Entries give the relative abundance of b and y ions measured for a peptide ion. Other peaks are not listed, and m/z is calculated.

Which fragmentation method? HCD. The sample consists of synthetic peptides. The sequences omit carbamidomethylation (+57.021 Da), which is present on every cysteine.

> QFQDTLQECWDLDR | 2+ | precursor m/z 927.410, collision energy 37
175.119|9999[y1]  276.134|3257[b2]  290.146|2074[y2]  403.230|9213[y3]  518.257|2895[y4]
620.267|99[b5]  704.336|2385[y5]  864.367|5112[y6]  993.409|5068[y7]  1121.468|5024[y8]
1234.552|4255[y9]  1335.600|3816[y10]  1450.627|2883[y11]  1578.685|1173[y12]

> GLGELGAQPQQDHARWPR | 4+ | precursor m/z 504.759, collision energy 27
171.113|1388[b2]  175.119|224[y1]  228.134|470[b3]  357.177|534[b4]  411.728|403[y6++]
430.887|1588[y10+++]  469.241|167[y7++]  470.261|225[b5]  473.573|108[y11+++]  497.252|120[y12+++]
516.259|323[y13+++]  527.282|120[b6]  533.271|559[y8++]  553.954|1560[y14+++]  596.968|74[y15+++]
597.300|390[y9++]  598.320|221[b7]  614.352|101[y4]  615.975|604[y16+++]  645.826|9999[y10++]
701.839|384[b14++]  709.855|1153[y11++]  745.374|769[y12++]  773.885|2639[y13++]  822.448|184[y6]
830.427|995[y14++]

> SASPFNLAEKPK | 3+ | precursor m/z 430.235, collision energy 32
147.113|1384[y1]  159.076|9921[b2]  244.166|9999[y2]  246.108|1587[b3]  286.674|245[y5++]
343.161|236[b4]  372.261|3320[y3]  400.237|231[y7++]  473.771|1367[y8++]  490.230|218[b5]
501.303|4316[y4]  522.298|6166[y9++]  565.814|2693[y10++]  572.340|8793[y5]  604.273|486[b6]
685.424|3711[y6]  799.467|5654[y7]  946.536|3654[y8]

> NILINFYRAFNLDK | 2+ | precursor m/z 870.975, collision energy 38
147.113|3762[y1]  228.134|9999[b2]  262.140|2920[y2]  341.218|5585[b3]  863.473|1256[y7]
1026.537|1442[y8]  1287.648|3884[y10]  1400.732|3723[y11]  1513.816|2027[y12]

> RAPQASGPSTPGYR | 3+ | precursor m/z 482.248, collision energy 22
163.103|45[b3++]  175.119|182[y1]  227.132|1673[b4++]  228.146|458[b2]  246.632|2524[y4++]
262.651|2732[b5++]  297.156|3383[y5++]  306.167|1509[b6++]  325.198|76[b3]  334.677|935[b7++]
338.182|52[y2]  383.204|621[b8++]  389.198|9101[y7++]  395.204|717[y3]  417.709|3950[y8++]
426.720|496[b9++]  453.257|3737[b4]  461.225|966[y9++]  477.244|1985[b10++]  492.257|9999[y4]
496.743|215[y10++]  524.294|4458[b5]  525.770|35[b11++]  593.304|2272[y5]  609.299|121[y12++]
611.326|4489[b6]  668.347|7167[b7]  680.336|2147[y6]  777.389|4663[y7]  834.410|2800[y8]
852.432|226[b9]  921.442|852[y9]  953.480|592[b10]  992.480|178[y10]

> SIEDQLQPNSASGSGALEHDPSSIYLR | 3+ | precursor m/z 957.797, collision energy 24
175.119|149[y1]  201.123|625[b2]  288.203|63[y2]  330.166|329[b3]  445.193|307[b4]
451.266|154[y3]  544.280|59[y9++]  573.251|853[b5]  651.382|34[y5]  665.344|58[y11++]
686.336|1335[b6]  729.373|55[y13++]  772.889|37[y14++]  801.400|200[y15++]  814.394|997[b7]
835.467|1047[y7]  844.916|413[y16++]  880.434|214[y17++]  911.447|49[b8]  923.950|349[y18++]
950.494|220[y8]  980.972|192[y19++]  1029.498|9999[y20++]  1087.553|212[y9]  1093.527|1080[y21++]
1112.522|36[b10]  1150.069|948[y22++]  1183.559|35[b11]  1214.099|133[y23++]  1216.596|113[y10]
1271.612|288[y24++]  1327.612|96[b13]  1329.680|91[y11]  1336.133|207[y25++]  1457.738|79[y13]
1544.770|34[y14]  1601.792|39[y15]  1688.824|56[y16]

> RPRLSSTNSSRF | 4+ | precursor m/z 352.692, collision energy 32
166.086|2822[y1]  175.120|1792[b4+++]  205.635|3249[b3++]  254.161|910[b2]  262.177|1935[b4++]
305.693|7768[b5++]  322.187|5131[y2]  349.209|6298[b6++]  399.733|4326[b7++]  409.219|9999[y3]
456.754|4480[b8++]  496.251|8368[y4]  610.294|965[y5]

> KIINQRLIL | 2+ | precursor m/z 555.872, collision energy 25
132.102|2456[y1]  242.186|2385[b2]  245.186|2298[y2]  433.782|2837[b7++]  490.324|9999[b8++]
756.473|3569[y6]  866.557|2209[b7]  869.557|9525[y7]  982.641|2780[y8]

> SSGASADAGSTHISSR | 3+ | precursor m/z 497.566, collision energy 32
175.071|5161[b2]  175.119|1918[y1]  232.093|4025[b3]  300.167|1520[y5++]  303.130|1633[b4]
349.183|4296[y3]  422.717|2837[y8++]  458.236|9770[y9++]  462.267|3693[y4]  515.749|9672[y10++]
551.268|7587[y11++]  594.784|9999[y12++]  599.326|3132[y5]  630.302|2195[y13++]  658.813|6454[y14++]
700.374|2325[y6]  787.406|2475[y7]  844.427|7817[y8]  915.464|3801[y9]  1030.491|4318[y10]